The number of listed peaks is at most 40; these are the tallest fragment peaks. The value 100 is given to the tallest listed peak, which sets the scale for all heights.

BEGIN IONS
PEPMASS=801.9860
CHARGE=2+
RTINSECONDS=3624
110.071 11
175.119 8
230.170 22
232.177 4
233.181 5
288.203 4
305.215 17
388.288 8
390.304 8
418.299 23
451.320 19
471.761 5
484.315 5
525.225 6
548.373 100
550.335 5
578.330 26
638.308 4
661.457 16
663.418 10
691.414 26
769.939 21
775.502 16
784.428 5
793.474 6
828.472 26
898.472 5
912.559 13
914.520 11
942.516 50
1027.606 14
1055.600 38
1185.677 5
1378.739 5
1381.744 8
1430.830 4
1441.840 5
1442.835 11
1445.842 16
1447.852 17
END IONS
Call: (tmtpro)-LC(cam)LHNLPK(tmtpro)
How sure: 99%
Alternatives: none found
Mods: a TMTpro tag on the N-terminus, carbamidomethylation on C2 and a TMTpro tag on K8
Mass error: +0.1 ppm
Protein match: RNA-binding protein 28 (RBM28, Q9NW13)
Labelled peaks:
- imm(H), 110.07
- intact tag, 305.22
- a1, 390.30
- b1, 418.30
- y1, 451.32
- b5 2+, 471.76
- C(cam)LHN internal, 525.23
- y2, 548.37
- a2, 550.34
- b2, 578.33
- y3, 661.46
- a3, 663.42
- b3, 691.41
- y4, 775.50
- parent-NH3 2+, 793.47
- b4, 828.47
- y5, 912.56
- a5, 914.52
- b5, 942.52
- a6, 1027.61
- b6, 1055.60
- y7, 1185.68

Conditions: Conditions of this sample: organism: Homo sapiens; influenza A virus; strain: A549; material: cells; fraction: F14. Digestion protease: trypsin. Fragmentation | HCD.